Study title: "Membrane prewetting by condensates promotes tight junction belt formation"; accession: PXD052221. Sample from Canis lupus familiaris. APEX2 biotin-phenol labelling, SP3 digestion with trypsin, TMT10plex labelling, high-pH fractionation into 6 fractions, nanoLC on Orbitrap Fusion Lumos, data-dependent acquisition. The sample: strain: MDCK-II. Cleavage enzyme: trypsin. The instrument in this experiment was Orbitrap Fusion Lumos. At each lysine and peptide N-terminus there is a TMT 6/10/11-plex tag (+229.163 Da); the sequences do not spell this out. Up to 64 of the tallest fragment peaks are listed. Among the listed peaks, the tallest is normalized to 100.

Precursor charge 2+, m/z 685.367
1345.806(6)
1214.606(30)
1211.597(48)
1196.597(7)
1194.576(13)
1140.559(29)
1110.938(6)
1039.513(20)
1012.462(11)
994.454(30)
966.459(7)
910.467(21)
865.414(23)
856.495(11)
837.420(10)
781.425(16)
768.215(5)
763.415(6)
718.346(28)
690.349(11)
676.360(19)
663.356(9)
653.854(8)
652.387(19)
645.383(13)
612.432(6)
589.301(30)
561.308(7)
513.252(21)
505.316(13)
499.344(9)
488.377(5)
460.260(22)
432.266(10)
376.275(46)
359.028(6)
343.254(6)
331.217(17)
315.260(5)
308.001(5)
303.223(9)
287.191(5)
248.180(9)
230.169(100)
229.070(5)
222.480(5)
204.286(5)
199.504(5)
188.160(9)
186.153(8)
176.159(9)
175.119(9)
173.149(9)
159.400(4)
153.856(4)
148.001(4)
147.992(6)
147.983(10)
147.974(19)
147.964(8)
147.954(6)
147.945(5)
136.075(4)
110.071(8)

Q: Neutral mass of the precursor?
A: 1368.719 Da; that is (m/z − 1.00728) times 2.

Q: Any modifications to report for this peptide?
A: No reportable modification.

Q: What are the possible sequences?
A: TEEEFEK
Confidence: secure, 99%

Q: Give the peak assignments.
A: tag ion = 230.169, a1 = 303.223, b1 = 331.217, y1 = 376.275, a2 = 432.266, b2 = 460.260, y2 = 505.316, a3 = 561.308, b3 = 589.301, y3 = 652.387, precursor-H2O(2+) = 676.360, a4 = 690.349, b4 = 718.346, y4-H2O = 763.415, y4 = 781.425, a5 = 837.420, b5 = 865.414, y5 = 910.467, a6 = 966.459, b6 = 994.454, y6 = 1039.513

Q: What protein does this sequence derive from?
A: ATP-dependent RNA helicase (DDX55, A0A8C0TNV1), residues 569 to 575 (shared; other genes: 1).

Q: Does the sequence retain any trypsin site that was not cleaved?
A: No site was missed.

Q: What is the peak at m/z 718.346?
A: mz=718.346; ion=b4; description=the first 4 residues (TEEE), charge 1+

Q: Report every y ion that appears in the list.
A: y1, y2, y3, y4, y5 and y6.